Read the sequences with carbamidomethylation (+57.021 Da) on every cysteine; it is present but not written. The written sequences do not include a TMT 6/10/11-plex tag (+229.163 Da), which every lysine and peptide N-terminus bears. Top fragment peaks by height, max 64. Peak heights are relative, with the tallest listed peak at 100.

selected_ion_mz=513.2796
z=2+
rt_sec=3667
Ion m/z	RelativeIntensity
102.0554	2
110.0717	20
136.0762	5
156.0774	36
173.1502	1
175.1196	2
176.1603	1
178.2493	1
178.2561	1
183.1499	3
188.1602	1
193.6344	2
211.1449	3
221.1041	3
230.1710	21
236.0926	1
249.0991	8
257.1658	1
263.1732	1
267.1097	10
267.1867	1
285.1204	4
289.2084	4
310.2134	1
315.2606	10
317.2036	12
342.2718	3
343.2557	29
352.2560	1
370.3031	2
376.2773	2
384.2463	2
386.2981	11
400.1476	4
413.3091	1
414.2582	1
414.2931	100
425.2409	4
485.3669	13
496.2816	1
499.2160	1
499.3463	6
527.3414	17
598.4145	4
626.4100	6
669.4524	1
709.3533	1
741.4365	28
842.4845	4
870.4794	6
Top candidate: SPLVDEH [almost certain, 99%]
Modifications: only the fixed ones; Molecular formula: C42[13C]4H73N10[15N]O15; Calculated mass: 1024.5392 Da; Error: +5.3 ppm; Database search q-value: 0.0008; Precursor neutral mass: 1024.545 Da; Peptide ends: one end was not made by the enzyme; Order taken from the database: none
Assignments:
immonium E 102.0554
immonium H 110.0717
y1 156.0774
intact tag 230.1710
y2-H2O 267.1097
y2 285.1204
a1 289.2084
int PLV 310.2134
b1 317.2036
y3 400.1476
b2 414.2582
int PLVD 425.2409
y4 499.2160
a3 499.3463
b3 527.3414
a4 598.4145
b4 626.4100
y6 709.3533
b5 741.4365
a6 842.4845
b6 870.4794

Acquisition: Sample: Desulfitobacterium hafniense DCB-2. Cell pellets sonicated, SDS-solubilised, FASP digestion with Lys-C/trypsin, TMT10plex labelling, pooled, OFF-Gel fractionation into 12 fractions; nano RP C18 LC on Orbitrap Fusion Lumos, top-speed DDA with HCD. Recorded for this sample: strain: DCB-2; material: cells; extract: OFF-Gel peptide fraction; fraction: 01. Cleaved with trypsin. Instrument: Orbitrap Fusion Lumos (fragmentation by HCD).